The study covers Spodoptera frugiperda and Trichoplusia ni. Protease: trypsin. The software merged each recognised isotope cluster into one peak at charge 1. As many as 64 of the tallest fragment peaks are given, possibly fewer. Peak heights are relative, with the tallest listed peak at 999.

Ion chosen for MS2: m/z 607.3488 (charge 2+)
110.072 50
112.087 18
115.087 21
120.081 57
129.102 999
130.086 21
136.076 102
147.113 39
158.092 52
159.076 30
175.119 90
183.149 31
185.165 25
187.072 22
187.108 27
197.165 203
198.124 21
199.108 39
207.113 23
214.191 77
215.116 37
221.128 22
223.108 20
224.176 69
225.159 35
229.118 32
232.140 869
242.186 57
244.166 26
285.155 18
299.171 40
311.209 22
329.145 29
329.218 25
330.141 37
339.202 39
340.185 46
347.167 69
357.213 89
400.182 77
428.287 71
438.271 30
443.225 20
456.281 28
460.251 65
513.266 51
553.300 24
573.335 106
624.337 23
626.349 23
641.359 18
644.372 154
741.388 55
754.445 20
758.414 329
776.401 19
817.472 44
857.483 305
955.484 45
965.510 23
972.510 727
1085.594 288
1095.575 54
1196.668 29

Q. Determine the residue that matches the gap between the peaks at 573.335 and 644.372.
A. The difference is 71.037, which corresponds to alanine (A), residue mass 71.037.

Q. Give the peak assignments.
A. {"175.119": "y1 +R", "232.140": "y2 +G", "347.167": "y3 +D", "460.251": "y4 +I", "573.335": "y5 +L", "644.372": "y6 +A", "758.414": "y7 +N", "857.483": "y8 +V", "972.510": "y9 +D", "1085.594": "y10 +I", "242.186": "b2 +KI", "357.213": "b3 +D", "456.281": "b4 +V", "641.359": "b6 +NA", "754.445": "b7 +L", "158.092": "y1-NH3", "215.116": "y2-NH3", "330.141": "y3-NH3", "443.225": "y4-NH3", "741.388": "y7-NH3", "955.484": "y9-NH3", "224.176": "b2-H2O", "225.159": "b2-NH3", "339.202": "b3-H2O", "340.185": "b3-NH3", "438.271": "b4-H2O", "553.300": "b5-NH3", "624.337": "b6-NH3", "214.191": "a2", "329.218": "a3", "428.287": "a4", "229.118": "int. ID", "285.155": "int. VNA", "299.171": "int. NAL", "329.145": "int. DVN", "400.182": "int. DVNA", "112.087": "R-NH3 immonium"}

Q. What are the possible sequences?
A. KIDVNALIDGR
Confidence: almost certain

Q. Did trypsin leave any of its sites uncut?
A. Missed sites: 1, after K1.